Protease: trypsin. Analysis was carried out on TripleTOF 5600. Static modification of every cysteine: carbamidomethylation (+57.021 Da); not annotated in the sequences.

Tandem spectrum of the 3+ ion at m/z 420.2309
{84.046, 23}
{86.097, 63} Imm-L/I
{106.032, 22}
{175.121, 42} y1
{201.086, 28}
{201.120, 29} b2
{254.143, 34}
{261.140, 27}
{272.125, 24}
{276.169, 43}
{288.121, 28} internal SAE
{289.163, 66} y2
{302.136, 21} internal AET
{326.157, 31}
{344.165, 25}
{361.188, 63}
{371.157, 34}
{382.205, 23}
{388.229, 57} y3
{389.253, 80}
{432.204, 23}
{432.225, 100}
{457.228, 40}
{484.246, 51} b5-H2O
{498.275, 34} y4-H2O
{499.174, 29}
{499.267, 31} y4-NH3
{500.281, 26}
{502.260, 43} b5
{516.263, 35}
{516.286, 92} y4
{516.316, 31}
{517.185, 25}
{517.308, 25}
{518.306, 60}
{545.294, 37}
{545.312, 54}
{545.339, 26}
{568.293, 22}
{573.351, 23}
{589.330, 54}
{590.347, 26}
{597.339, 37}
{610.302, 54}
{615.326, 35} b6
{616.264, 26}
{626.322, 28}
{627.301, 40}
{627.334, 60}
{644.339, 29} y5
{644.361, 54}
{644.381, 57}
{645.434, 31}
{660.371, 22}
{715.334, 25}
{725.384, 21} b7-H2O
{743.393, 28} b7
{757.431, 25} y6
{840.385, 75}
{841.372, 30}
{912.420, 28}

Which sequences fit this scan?
LSAETLQQVNR 0.99

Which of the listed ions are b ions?
b2, b5, b6 and b7.